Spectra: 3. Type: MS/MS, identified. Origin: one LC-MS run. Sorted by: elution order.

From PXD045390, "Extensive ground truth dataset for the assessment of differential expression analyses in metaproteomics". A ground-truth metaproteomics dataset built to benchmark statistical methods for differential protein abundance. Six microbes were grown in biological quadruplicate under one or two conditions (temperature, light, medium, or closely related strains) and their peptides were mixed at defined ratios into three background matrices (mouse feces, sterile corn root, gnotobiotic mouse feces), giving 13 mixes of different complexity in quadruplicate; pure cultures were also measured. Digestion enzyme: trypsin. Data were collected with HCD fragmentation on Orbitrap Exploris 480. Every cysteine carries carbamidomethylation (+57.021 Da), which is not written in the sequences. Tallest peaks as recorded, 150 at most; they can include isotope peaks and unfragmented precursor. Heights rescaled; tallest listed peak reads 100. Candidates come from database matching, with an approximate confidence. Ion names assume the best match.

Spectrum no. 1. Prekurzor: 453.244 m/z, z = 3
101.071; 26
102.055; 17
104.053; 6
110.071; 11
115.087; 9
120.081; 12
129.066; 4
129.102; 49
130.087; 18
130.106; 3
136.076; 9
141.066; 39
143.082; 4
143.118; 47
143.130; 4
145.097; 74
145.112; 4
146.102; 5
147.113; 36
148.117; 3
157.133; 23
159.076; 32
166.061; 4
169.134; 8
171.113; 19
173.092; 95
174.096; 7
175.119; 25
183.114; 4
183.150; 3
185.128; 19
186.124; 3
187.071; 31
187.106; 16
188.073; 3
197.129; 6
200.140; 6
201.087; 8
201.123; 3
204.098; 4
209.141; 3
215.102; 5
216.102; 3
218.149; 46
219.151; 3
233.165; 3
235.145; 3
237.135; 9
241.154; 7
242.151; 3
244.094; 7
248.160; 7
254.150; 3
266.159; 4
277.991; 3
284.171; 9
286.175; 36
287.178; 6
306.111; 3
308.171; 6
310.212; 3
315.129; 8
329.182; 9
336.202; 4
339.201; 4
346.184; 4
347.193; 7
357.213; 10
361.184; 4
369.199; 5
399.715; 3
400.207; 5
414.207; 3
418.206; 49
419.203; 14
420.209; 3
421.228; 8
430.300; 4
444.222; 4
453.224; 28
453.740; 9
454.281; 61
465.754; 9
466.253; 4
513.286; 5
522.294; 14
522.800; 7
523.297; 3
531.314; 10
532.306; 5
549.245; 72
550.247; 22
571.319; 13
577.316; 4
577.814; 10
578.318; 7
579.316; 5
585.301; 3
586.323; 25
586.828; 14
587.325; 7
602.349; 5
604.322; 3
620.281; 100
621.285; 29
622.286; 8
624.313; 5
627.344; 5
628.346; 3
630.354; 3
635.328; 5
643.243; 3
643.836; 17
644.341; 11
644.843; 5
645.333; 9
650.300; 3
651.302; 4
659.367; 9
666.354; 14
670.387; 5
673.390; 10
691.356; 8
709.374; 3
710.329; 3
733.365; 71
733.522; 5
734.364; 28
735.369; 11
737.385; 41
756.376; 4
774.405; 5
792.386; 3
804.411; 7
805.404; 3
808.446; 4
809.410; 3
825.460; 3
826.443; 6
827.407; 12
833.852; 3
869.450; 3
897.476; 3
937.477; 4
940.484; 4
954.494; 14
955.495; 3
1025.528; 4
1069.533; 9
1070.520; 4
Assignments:
* 101.071 = immonium Q
* 102.055 = immonium E
* 129.102 = y(1)-H2O
* 130.087 = y(1)-NH3
* 130.106 = y(1)-H2O isotope
* 147.113 = y(1)
* 148.117 = y(1) isotope
* 159.076 = a(2)
* 187.071 = b(2)
* 188.073 = b(2) isotope
* 200.140 = y(2)-H2O
* 201.123 = y(2)-NH3
* 218.149 = y(2)
* 219.151 = y(2) isotope
* 266.159 = y(5)^2
* 315.129 = b(3)
* 329.182 = y(3)-H2O
* 347.193 = y(3)
* 414.207 = b(7)^2
* 465.754 = y(8)^2
* 466.253 = y(8)^2 isotope
* 513.286 = y(9)-H2O^2
* 522.294 = y(9)^2
* 522.800 = y(9)^2 isotope
* 523.297 = y(9)^2 2nd isotope
* 531.314 = y(5)
* 577.316 = y(10)-H2O^2
* 577.814 = y(10)-NH3^2
* 578.318 = y(10)-NH3^2 isotope
* 586.323 = y(10)^2
* 586.828 = y(10)^2 isotope
* 587.325 = y(10)^2 2nd isotope
* 635.328 = y(11)-NH3^2
* 643.836 = y(11)^2
* 644.341 = y(11)^2 isotope
* 644.843 = y(11)^2 2nd isotope
* 774.405 = y(7)
* 827.407 = b(7)
* 940.484 = b(8)
Likeliest peptide: ADQIRNELAEAK, 90%
Calculated mass: 1356.6997 Da
Neutral mass: 1356.710 Da
Order not shown by the fragments: N6-E7
Likely also present: TALAMGADR (2+), giving b(2) 173.092, y(1) 175.119, b(3) 286.175, b(4) 357.213, y(3) 361.184, y(4) 418.206, y(5) 549.245, y(6) 620.281, y(7) 733.365

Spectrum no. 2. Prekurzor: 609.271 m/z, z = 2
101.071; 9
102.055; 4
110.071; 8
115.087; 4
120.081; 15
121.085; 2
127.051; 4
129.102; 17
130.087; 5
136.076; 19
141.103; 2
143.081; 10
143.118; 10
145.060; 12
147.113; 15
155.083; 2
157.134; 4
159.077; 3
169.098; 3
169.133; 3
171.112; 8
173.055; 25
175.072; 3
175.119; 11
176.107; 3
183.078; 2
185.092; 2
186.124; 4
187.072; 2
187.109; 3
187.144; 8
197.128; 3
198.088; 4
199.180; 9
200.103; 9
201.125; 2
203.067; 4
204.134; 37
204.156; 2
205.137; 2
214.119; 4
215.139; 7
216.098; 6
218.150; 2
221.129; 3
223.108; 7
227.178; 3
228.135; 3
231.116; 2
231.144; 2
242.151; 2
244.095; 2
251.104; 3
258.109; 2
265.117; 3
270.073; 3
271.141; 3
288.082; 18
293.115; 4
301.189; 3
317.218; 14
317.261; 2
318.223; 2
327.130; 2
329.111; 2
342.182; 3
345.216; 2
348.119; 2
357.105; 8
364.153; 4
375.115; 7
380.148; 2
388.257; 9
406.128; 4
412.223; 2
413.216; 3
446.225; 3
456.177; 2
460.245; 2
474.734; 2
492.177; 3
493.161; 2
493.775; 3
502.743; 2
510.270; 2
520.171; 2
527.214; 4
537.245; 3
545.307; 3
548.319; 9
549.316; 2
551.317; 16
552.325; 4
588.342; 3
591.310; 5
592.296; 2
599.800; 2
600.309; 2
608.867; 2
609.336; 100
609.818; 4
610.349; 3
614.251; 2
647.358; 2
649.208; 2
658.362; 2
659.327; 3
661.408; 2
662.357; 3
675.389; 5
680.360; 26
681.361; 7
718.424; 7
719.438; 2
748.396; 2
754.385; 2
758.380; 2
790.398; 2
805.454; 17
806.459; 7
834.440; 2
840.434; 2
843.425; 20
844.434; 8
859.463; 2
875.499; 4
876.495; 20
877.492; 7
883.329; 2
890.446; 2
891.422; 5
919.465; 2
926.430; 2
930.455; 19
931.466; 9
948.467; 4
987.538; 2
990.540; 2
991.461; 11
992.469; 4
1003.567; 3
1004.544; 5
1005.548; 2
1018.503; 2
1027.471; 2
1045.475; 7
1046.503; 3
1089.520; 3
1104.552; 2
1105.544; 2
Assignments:
* 102.055 = immonium E
* 129.102 = y(1)-H2O
* 130.087 = y(1)-NH3
* 136.076 = immonium Y
* 143.118 = IG-CO internal
* 145.060 = a(2)
* 147.113 = y(1)
* 171.112 = IG internal
* 173.055 = b(2)
* 175.072 = DS-CO internal
* 186.124 = y(2)-H2O
* 187.109 = y(2)-NH3
* 203.067 = DS internal
* 204.134 = y(2)
* 205.137 = y(2) isotope
* 223.108 = SY-CO internal
* 242.151 = AIG internal
* 251.104 = SY internal
* 265.117 = YE-CO internal
* 270.073 = b(3)-H2O
* 288.082 = b(3)
* 293.115 = YE internal
* 317.218 = y(3)
* 318.223 = y(3) isotope
* 357.105 = b(4)-H2O
* 364.153 = EYA internal
* 375.115 = b(4)
* 388.257 = y(4)
* 456.177 = YEY internal
* 520.171 = b(5)-H2O
* 527.214 = YEYA internal
* 551.317 = y(5)
* 552.325 = y(5) isotope
* 649.208 = b(6)-H2O
* 680.360 = y(6)
* 681.361 = y(6) isotope
* 843.425 = y(7)
* 844.434 = y(7) isotope
* 930.455 = y(8)
* 931.466 = y(8) isotope
* 1027.471 = y(9)-H2O
* 1045.475 = y(9)
Likeliest peptide: DGDSYEYAIGK, 99%
Calculated mass: 1216.5248 Da
Neutral mass: 1216.527 Da
Order not shown by the fragments: D1-G2
Likely also present: AAAQASGLPLYR (2+), giving b(2) 143.081, y(1) 175.119, b(3) 214.119, b(5) 413.216, y(4) 548.319, y(6) 718.424, y(7) 805.454, y(8) 876.495, y(9) 1004.544

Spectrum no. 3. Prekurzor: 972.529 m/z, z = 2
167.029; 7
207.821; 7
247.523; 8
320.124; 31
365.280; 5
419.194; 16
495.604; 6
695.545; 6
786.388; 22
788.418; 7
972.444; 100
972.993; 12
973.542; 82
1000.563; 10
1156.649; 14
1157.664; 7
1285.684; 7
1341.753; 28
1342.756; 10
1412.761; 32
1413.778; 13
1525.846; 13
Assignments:
* 320.124 = b(3)
* 419.194 = b(4)
* 788.418 = y(6)
* 1000.563 = y(8)
* 1156.649 = b(13)
* 1341.753 = y(13)
* 1342.756 = y(13) isotope
* 1412.761 = y(14)
* 1525.846 = y(15)
Likeliest peptide: DGFVIAGGAGVLVLEELER, 90%
Calculated mass: 1943.0364 Da
Neutral mass: 1943.043 Da
Order not shown by the fragments: D1-F3, G7-V11, L12-V13, L14-R19